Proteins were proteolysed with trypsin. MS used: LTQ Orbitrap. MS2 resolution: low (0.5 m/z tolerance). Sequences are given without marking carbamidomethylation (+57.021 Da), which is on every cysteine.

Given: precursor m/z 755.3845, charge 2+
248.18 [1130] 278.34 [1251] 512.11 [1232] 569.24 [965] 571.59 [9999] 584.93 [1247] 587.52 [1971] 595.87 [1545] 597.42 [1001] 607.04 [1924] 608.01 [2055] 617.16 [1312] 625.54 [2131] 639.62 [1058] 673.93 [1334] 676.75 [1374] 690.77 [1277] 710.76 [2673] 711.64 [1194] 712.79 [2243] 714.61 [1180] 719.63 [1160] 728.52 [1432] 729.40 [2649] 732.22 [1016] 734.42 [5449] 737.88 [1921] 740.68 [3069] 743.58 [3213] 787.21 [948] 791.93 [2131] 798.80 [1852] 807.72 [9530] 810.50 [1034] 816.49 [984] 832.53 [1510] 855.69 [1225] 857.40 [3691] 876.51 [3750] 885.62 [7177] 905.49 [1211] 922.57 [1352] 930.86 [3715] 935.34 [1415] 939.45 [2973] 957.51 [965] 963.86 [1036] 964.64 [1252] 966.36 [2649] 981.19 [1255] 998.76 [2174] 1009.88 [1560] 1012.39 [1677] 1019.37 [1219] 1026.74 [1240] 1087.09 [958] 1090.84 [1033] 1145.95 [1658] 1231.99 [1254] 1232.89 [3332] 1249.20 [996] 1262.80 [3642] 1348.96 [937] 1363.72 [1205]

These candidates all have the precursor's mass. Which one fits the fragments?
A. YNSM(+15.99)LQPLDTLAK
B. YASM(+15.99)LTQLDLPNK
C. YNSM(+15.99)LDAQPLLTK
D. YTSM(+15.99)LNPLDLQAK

Option C. b and y ions matched to peaks: 11 for A, 3 for B, 15 for C and 2 for D.

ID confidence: confident
Matched peaks:
248.18 → y2
278.34 → b2
512.11 → b4
571.59 → y5
597.42 → a5
617.16 → y11++
625.54 → b5
740.68 → b6
885.62 → y8
922.57 → b8-NH3
939.45 → b8
998.76 → y9
1145.95 → y10
1232.89 → y11
1262.80 → b11
1363.72 → b12